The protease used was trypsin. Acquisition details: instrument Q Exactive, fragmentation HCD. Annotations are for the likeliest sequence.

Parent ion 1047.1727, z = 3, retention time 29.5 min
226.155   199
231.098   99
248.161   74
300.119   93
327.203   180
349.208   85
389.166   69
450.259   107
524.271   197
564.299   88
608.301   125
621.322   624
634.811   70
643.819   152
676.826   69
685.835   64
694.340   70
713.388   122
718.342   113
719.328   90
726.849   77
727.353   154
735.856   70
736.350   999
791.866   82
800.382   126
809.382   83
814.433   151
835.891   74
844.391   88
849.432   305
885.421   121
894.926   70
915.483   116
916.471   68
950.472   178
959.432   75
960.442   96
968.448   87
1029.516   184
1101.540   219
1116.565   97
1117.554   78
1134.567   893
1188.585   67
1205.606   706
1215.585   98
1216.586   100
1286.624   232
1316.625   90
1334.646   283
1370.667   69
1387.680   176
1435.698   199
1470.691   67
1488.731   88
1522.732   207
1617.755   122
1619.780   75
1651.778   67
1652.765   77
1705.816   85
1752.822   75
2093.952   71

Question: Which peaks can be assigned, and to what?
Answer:
m/z 248.161: y2 +TK
m/z 349.208: y3 +T
m/z 450.259: y4 +T
m/z 564.299: y5 +N
m/z 621.322: y6 +G
m/z 736.350: y7 +N[+0.9840]
m/z 849.432: y8 +L
m/z 950.472: y9 +T
m/z 524.271: y10^2 +P
m/z 1134.567: y11 +S
m/z 1205.606: y12 +A
m/z 1334.646: y13 +E
m/z 1435.698: y14 +T
m/z 718.342: y14^2
m/z 1522.732: y15 +S
m/z 1651.778: y16 +E
m/z 1752.822: y17 +T
m/z 327.203: b3 +TPK
m/z 713.388: b7
m/z 814.433: b8 +T
m/z 915.483: b9 +T
m/z 1101.540: b11 +GE
m/z 1215.585: b12 +N
m/z 608.301: b12^2
m/z 1286.624: b13 +A
m/z 643.819: b13^2
m/z 1387.680: b14 +T
m/z 694.340: b14^2
m/z 1488.731: b15 +T
m/z 1617.755: b16 +E
m/z 809.382: b16^2
m/z 719.328: y7-NH3
m/z 1029.516: y10-H2O
m/z 1116.565: y11-H2O
m/z 1117.554: y11-NH3
m/z 1188.585: y12-NH3
m/z 1316.625: y13-H2O
m/z 634.811: b13-H2O^2
m/z 1370.667: b14-NH3
m/z 685.835: b14-NH3^2
m/z 1470.691: b15-H2O
m/z 735.856: b15-H2O^2
m/z 800.382: b16-H2O^2
m/z 844.391: b17-NH3^2
m/z 894.926: b18-NH3^2
m/z 959.432: b19-NH3^2
m/z 226.155: PK internal
m/z 231.098: TE internal
m/z 389.166: TTGE internal
m/z 1216.586: b12 13C

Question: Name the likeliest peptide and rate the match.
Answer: TPKPTSTTTGENATTESTEASPTLN[+0.9840]GNTTTK, probability 99%